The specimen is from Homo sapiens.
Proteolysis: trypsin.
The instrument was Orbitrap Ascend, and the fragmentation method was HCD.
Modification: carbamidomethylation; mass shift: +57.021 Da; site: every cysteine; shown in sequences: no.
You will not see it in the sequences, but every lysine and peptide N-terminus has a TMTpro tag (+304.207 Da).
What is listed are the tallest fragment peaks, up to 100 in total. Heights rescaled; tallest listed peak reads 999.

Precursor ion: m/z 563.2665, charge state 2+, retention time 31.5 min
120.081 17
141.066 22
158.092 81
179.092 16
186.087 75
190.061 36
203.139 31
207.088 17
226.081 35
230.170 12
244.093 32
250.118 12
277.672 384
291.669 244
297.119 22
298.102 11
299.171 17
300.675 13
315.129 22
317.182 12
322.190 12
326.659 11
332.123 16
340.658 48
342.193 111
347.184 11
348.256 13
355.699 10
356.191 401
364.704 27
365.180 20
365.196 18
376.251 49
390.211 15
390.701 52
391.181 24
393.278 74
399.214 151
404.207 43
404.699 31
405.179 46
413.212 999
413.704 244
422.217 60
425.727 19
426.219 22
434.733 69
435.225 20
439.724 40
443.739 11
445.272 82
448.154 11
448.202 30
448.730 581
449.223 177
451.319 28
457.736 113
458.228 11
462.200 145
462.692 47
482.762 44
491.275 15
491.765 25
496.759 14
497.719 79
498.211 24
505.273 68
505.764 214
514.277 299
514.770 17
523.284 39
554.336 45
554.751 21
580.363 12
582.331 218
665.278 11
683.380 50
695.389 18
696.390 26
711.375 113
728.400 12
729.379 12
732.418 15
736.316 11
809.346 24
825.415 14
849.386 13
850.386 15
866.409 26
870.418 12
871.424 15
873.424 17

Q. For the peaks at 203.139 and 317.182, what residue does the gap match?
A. The gap amounts to 114.043; the matching residue is asparagine (N) at residue mass 114.043.

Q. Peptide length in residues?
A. Residue count: 7.

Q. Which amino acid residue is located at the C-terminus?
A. It is leucine or isoleucine (L/I).

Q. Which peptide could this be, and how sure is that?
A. AS(ph)HENAI, very high

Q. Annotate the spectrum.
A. 158.092 = NA-28 internal; 186.087 = NA internal; 203.139 = y2; 226.081 = EN-18 internal; 244.093 = EN internal; 297.119 = ENA-18 internal; 299.171 = y3-18; 315.129 = ENA internal; 317.182 = y3; 326.659 = y6-98^2; 348.256 = a1; 356.191 = b4-98^2; 376.251 = b1; 405.179 = b4^2; 413.212 = b5-98^2; 445.272 = b2-98; 448.730 = b6-98^2; 462.200 = b5^2; 497.719 = b6^2; 514.277 = precursor-98^2; 554.751 = precursor-17^2; 582.331 = b3-98; 711.375 = b4-98; 809.346 = b4; 825.415 = b5-98

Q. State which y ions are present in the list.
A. y2 and y3.

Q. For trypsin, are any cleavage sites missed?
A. Zero missed sites.